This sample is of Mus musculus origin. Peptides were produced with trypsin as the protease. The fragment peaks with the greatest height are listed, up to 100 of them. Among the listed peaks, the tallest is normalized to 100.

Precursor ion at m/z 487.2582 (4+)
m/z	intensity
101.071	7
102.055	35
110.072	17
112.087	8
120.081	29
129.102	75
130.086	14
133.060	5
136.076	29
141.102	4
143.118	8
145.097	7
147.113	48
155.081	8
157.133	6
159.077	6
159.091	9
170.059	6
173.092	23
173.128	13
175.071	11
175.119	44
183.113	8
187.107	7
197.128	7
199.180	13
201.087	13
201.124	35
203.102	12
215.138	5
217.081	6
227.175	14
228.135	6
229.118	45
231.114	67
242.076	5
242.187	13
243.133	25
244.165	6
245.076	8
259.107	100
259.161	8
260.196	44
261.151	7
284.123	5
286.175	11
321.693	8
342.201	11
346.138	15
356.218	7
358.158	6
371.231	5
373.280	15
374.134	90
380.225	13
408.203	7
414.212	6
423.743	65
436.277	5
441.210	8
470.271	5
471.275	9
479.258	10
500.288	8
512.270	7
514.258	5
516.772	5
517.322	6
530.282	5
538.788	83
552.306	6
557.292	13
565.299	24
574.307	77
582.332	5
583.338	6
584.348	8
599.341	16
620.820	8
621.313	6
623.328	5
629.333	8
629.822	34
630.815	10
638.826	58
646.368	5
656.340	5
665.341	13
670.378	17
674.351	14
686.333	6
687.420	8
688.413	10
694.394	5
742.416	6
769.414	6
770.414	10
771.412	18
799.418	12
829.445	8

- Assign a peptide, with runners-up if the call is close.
  LKEDLAEATESLESVRR
Posterior probability: 99%

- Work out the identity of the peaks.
  102.055: Imm-E, 112.087: Imm-R-NH3, 175.119: y1, 242.187: b2, 259.161: y4++, 358.158: internal EDL, 371.231: b3, 380.225: y6++, 423.743: y7++, 479.258: y8-H2O++, 500.288: y4-NH3, 517.322: y4, 530.282: y9-NH3++, 538.788: y9++, 565.299: y10-H2O++, 574.307: y10++, 599.341: b5, 629.333: y5-NH3, 629.822: y11-H2O++, 638.826: y11++, 646.368: y5, 665.341: y12-H2O++, 670.378: b6, 674.351: y12++, 742.416: y6-NH3, 799.418: b7, 829.445: y7-NH3

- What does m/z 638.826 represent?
  The peak at m/z 638.826 comes from y11++, that is, the last 11 residues (EATESLESVRR), charge 2+.